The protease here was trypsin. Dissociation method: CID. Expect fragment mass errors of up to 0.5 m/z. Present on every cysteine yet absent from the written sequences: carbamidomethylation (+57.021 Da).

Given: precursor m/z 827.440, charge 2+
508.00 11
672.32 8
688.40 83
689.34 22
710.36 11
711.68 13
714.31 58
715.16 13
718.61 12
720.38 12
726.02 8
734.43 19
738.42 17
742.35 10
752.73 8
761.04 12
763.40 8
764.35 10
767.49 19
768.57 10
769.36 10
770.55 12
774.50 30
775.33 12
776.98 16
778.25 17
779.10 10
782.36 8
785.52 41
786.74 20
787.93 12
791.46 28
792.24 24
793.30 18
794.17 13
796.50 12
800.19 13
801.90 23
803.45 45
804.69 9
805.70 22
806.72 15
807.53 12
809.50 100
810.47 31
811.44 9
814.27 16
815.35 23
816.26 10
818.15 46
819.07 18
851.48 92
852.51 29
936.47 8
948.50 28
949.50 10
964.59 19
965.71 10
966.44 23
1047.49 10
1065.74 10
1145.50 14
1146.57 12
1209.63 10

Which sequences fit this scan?
ITTEGSTIYPPYALK
Confidence in the match: very strong, 99%

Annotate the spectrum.
688.40  y_6
851.48  y_7
964.59  y_8
1065.74  y_9
1209.63  y_11
720.38  y_13 2+
803.45  b_8
966.44  b_9
672.32  b_7-H2O
948.50  b_9-H2O
818.15  parent-H2O 2+
689.34  y_6 isotope
852.51  y_7 isotope
949.50  b_9-H2O isotope
965.71  y_8 isotope

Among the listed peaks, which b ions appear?
b8 and b9.

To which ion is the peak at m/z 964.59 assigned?
The peak at m/z 964.59 is the ion y_8, which here means the last 8 residues (IYPPYALK), charge 1+.

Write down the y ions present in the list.
y6, y7, y8, y9, y11 and y13.

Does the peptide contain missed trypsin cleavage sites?
Missed sites: 0.